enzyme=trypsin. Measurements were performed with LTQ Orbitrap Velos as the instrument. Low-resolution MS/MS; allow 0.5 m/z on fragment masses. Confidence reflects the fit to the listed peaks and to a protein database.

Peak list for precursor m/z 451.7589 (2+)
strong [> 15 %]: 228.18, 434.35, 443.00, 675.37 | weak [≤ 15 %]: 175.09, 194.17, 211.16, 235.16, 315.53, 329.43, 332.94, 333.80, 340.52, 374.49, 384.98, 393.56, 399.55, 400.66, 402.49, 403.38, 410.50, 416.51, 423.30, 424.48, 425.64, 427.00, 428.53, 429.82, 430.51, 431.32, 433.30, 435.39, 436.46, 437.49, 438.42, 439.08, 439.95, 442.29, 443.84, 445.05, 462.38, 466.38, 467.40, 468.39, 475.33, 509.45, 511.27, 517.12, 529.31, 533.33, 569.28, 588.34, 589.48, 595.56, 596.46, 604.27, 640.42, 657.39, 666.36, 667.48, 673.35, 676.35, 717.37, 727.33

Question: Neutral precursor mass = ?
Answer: 901.503 Da; that is (m/z − 1.00728) times 2.

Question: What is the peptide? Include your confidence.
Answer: VQSLTGAAR
P(correct): 0.90
Competing matches: n/a

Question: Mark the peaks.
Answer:
- y1, 175.09
- y4, 374.49
- y5, 475.33
- y6, 588.34
- y7, 675.37
- b2, 228.18
- b5, 529.31
- b2-NH3, 211.16
- b5-H2O, 511.27
- b6-NH3, 569.28
- prec-H2O++, 443.00
- y6 iso1, 589.48
- y7 iso1, 676.35

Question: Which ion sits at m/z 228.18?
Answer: What appears at m/z 228.18 is b2, namely the first 2 residues (VQ), charge 1+.

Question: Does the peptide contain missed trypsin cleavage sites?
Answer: There are none.

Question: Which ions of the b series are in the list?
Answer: b2 and b5.

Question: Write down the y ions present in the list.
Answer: y1, y4, y5, y6 and y7.